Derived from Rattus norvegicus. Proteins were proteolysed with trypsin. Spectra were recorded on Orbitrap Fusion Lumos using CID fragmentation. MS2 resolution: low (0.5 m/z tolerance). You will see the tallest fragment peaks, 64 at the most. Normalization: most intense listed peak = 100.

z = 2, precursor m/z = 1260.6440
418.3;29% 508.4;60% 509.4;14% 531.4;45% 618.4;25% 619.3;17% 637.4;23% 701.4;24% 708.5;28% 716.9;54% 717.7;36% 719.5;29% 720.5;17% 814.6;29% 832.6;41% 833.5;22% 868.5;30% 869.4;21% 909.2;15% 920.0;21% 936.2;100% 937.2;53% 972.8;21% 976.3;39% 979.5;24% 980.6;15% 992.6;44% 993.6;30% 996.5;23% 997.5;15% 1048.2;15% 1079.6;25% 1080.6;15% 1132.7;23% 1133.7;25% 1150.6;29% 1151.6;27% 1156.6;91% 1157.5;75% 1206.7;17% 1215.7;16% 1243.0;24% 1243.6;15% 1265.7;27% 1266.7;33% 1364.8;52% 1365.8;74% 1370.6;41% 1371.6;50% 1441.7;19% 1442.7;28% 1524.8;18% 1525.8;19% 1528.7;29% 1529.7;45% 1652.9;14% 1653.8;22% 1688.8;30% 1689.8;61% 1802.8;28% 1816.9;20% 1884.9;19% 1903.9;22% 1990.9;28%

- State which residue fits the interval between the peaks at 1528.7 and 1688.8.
  The gap comes to 160.1. The residue that fits is cysteine (C) with carbamidomethylation, residue mass 160.0.

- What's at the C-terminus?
  Lysine, i.e. K.

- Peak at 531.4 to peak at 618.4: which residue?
  That is a gap of 87.0, so it matches serine (S) (residue mass 87.0).

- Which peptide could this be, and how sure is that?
  (tmtpro)-LLSTLC(cam)SADVC(cam)QC(cam)AEGK(tmtpro) (99%)

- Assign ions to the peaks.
  418.3 is b1; 508.4 is y2; 509.4 is y2 iso1; 531.4 is b2; 618.4 is b3; 637.4 is y3; 701.4 is b4-H2O; 708.5 is y4; 719.5 is b4; 720.5 is b4 iso1; 814.6 is b5-H2O; 832.6 is b5; 833.5 is b5 iso1; 868.5 is y5; 869.4 is y5 iso1; 979.5 is y6-NH3; 980.6 is y6-NH3 iso1; 992.6 is b6; 993.6 is b6 iso1; 996.5 is y6; 997.5 is y6 iso1; 1079.6 is b7; 1080.6 is b7 iso1; 1132.7 is b8-H2O; 1150.6 is b8; 1156.6 is y7; 1157.5 is y7 iso1; 1265.7 is b9; 1364.8 is b10; 1370.6 is y9; 1441.7 is y10; 1524.8 is b11; 1525.8 is b11 iso1; 1528.7 is y11; 1652.9 is b12; 1688.8 is y12; 1884.9 is y14-H2O

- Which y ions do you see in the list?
  y2, y3, y4, y5, y6, y7, y9, y10, y11 and y12.

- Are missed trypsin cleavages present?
  None present.

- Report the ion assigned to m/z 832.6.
  m/z 832.6 is b5: the first 5 residues (LLSTL), charge 1+.

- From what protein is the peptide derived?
  Complement C4 (C4, P08649), residues 1571 to 1587; it is shared, with other genes numbering 3.